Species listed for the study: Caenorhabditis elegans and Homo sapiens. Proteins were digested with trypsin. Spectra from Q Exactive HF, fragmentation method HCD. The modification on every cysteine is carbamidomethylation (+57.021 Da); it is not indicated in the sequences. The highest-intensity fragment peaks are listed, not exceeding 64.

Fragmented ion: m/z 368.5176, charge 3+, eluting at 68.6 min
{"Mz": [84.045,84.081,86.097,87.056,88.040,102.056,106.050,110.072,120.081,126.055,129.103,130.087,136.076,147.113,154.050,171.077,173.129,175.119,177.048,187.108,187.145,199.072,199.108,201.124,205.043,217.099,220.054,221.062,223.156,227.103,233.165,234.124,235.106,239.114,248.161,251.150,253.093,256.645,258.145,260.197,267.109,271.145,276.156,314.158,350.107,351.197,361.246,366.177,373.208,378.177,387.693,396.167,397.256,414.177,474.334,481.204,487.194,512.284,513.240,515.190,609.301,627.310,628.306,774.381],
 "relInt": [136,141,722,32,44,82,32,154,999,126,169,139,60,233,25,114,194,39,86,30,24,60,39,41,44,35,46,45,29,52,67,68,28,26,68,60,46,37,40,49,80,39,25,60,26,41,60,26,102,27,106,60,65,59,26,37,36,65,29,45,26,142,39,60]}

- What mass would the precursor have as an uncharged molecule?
  The expression (m/z − 1.00728) × 3 evaluates to 1102.531 Da.

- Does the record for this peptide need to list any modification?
  No modification to report.

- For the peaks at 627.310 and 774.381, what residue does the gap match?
  A residue mass of 147.068, that of phenylalanine (F), matches the observed gap of 147.071.

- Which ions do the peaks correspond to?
  147.113 -> y1; 260.197 -> y2; 397.256 -> y3; 512.284 -> y4; 256.645 -> y4^2; 627.310 -> y5; 314.158 -> y5^2; 774.381 -> y6; 387.693 -> y6^2; 129.103 -> y1-18; 130.087 -> y1-17; 609.301 -> y5-18; 199.072 -> b2-18; 102.056 -> a1; 173.129 -> internal SL-28; 201.124 -> internal SL; 223.156 -> internal HI-28; 251.150 -> internal HI; 253.093 -> internal DH; 366.177 -> internal DHI; 481.204 -> internal DDHI; 515.190 -> internal FDDH; 84.045 -> Imm-E-18; 84.081 -> Imm-K-17; 86.097 -> Imm-L/I; 88.040 -> Imm-D; 110.072 -> Imm-H; 120.081 -> Imm-F

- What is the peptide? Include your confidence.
  ESLFDDHIK (firm)

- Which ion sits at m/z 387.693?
  m/z 387.693 is assigned as y6^2, that is, the last 6 residues (FDDHIK), charge 2+.

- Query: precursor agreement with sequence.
  The theoretical value, m/z 368.5171, yields a relative error of +1.3 ppm.

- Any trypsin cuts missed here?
  Missed cleavages: none.

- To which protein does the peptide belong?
  WW domain-containing protein (tcer-1, Q95PX7, Caenorhabditis elegans), residues 758 to 766.